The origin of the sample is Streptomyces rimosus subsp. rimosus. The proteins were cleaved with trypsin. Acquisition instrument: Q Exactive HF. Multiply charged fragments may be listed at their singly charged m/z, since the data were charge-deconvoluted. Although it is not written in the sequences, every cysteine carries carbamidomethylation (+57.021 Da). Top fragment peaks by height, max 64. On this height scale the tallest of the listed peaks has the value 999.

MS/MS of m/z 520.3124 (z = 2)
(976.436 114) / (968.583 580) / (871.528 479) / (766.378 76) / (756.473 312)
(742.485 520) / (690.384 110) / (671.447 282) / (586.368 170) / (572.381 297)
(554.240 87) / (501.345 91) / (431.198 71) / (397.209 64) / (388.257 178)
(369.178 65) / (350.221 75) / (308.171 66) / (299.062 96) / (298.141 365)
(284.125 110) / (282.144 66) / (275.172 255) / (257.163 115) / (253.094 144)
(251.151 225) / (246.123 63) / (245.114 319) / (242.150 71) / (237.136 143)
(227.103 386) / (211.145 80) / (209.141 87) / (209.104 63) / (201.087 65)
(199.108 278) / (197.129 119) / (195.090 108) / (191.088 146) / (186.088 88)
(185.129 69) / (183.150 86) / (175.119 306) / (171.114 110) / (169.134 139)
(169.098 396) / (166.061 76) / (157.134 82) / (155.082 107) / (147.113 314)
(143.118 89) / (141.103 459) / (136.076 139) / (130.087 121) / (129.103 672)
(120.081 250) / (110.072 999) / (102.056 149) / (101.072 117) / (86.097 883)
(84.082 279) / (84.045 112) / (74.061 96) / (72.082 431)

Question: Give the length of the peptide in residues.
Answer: Residue count: 11.

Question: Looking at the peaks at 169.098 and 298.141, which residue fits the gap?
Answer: Observed 129.043, residue mass 129.043, matched to glutamate (E).

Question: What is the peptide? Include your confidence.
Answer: APEAVALLGAK (confidence 99%)

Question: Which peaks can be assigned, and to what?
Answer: y_1 = 147.11 | y_3 = 275.17 | y_4 = 388.26 | y_5 = 501.35 | y_6 = 572.38 | y_7 = 671.45 | y_8 = 742.49 | y_9 = 871.53 | y_10 = 968.58 | b_2 = 169.10 | b_3 = 298.14 | b_4 = 369.18 | y_1-H2O = 129.10 | y_1-NH3 = 130.09 | y_3-H2O = 257.16 | a_2 = 141.10 | AV-CO internal = 143.12 | AL-CO internal = 157.13 | AV internal = 171.11 | AL internal = 185.13 | PE-CO internal = 199.11 | EA internal = 201.09 | PE internal = 227.10 | AVA internal = 242.15 | PEAV internal = 397.21 | imm V = 72.08 | imm E-H2O = 84.05 | imm K-NH3 = 84.08 | imm L/I = 86.10 | imm E = 102.06